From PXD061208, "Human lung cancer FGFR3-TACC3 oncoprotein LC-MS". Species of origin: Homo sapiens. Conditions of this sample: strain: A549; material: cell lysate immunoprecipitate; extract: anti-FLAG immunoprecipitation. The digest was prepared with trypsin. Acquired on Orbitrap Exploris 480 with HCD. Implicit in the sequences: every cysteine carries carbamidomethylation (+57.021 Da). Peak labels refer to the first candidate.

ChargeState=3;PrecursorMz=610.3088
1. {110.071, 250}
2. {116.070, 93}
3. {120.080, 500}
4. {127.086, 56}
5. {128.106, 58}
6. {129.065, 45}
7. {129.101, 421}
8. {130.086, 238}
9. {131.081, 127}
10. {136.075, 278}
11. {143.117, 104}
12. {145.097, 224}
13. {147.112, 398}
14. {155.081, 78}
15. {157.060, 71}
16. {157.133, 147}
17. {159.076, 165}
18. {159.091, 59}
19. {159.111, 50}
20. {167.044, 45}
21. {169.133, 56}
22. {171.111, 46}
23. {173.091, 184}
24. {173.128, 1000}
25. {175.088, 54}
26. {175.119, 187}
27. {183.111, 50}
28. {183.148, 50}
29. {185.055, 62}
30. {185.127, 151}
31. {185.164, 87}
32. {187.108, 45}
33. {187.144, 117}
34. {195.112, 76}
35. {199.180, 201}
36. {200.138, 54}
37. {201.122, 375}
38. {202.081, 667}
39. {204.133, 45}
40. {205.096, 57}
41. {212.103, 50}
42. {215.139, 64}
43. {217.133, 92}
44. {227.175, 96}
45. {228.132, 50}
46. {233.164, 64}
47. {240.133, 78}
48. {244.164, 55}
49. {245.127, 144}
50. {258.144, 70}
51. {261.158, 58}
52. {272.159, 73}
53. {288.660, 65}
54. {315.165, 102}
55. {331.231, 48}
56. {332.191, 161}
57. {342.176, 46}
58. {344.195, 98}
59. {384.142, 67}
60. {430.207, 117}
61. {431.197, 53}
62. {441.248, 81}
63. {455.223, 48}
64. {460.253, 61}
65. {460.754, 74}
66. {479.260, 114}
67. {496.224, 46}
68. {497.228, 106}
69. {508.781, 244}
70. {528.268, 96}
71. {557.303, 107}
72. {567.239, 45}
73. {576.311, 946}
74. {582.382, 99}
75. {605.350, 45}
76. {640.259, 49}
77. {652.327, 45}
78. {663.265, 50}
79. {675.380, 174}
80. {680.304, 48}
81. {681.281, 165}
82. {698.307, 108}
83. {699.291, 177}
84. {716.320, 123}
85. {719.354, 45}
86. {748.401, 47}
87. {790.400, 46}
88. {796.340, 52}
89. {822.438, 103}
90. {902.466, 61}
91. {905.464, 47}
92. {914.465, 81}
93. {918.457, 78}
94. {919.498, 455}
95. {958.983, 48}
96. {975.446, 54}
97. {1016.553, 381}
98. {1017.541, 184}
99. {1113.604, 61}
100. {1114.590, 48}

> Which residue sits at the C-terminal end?
Lysine, written K.

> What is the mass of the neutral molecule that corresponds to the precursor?
M = (m/z − 1.00728) × 3 = 1827.905 Da.

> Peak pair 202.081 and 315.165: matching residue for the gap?
Difference 113.084, in line with leucine or isoleucine (L/I) (residue mass 113.084).

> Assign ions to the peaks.
120.080: imm(F)
127.086: int GP-CO
129.101: y1-H2O
130.086: y1-NH3
131.081: int GT-CO
143.117: int IG-CO
147.112: y1
155.081: int GP
159.076: int GT
171.111: int IG
185.055: b2-NH3
195.112: int PP
200.138: int NI-CO
202.081: b2
205.096: int FG
212.103: int GGP
217.133: int PF-CO
228.132: int NI
240.133: y4^2
245.127: int PF
258.144: y2-NH3
272.159: int IGT
288.660: y5^2
315.165: b3
332.191: y3
344.195: int PFV
430.207: int PFGQ
441.248: int PPFV
455.223: b5-H2O
460.253: y8^2
479.260: y4
508.781: y9^2
557.303: y10^2
576.311: y5
675.380: y6
698.307: b8-H2O
699.291: b8-NH3
716.320: b8
796.340: b9-NH3
822.438: y7
902.466: y8-NH3
919.498: y8
1016.553: y9
1113.604: y10

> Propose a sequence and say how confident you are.
SNIGTEGGPPPFVPFGQK
Reliability: 0.99

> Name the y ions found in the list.
y1, y3, y4, y5, y6, y7, y8, y9 and y10.

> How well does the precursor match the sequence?
m/z (calc) = 610.3125; error = -6.0 ppm.

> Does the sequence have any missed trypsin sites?
The peptide contains none.